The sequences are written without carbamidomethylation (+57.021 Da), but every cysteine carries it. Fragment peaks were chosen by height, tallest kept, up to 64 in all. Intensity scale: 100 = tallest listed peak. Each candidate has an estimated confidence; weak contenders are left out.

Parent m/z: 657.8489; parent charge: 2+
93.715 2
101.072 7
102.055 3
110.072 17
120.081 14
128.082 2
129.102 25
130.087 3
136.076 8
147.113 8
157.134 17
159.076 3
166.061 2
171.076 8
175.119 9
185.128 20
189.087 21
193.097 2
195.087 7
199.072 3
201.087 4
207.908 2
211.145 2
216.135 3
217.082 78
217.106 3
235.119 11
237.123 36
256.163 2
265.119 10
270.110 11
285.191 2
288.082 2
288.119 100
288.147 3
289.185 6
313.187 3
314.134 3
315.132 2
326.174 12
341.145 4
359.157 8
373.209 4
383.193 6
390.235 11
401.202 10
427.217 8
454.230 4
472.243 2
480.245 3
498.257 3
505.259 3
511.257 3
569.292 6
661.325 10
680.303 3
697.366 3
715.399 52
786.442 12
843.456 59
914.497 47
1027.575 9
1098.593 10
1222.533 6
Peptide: SEALAGAPLDTAAK
Estimated probability: 99%
Chemical formula: C56H95N15O21 | Calculated mass: 1313.6827 Da | Backbone bonds with an ion: 10 of 13 | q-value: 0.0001 | Observed mass: 1313.683 Da
Peak annotations: imm E at 102.055 | y1-H2O at 129.102 | y1-NH3 at 130.087 | y1 at 147.113 | internal AL-CO at 157.134 | internal AL at 185.128 | a2 at 189.087 | b2-H2O at 199.072 | internal EA at 201.087 | internal PL at 211.145 | b2 at 217.082 | internal ALA at 256.163 | b3-H2O at 270.110 | b3 at 288.119 | y3 at 289.185 | internal ALAG at 313.187 | internal PLD at 326.174 | internal DTAA at 359.157 | y4-NH3 at 373.209 | b4-H2O at 383.193 | y4 at 390.235 | b4 at 401.202 | internal PLDT at 427.217 | b5-H2O at 454.230 | b5 at 472.243 | internal PLDTA at 498.257 | y5 at 505.259 | b6-H2O at 511.257 | internal PLDTAA at 569.292 | y7 at 715.399 | y8 at 786.442 | y9 at 843.456 | y10 at 914.497 | y11 at 1027.575

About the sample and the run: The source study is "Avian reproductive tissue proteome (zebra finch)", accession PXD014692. Taxon: Taeniopygia guttata. Sample details: run type: fraction series; extract: RIPA buffer protein extract, SDS-PAGE in-gel tryptic digest. Protease for the digest: trypsin. Setup: Q Exactive, HCD.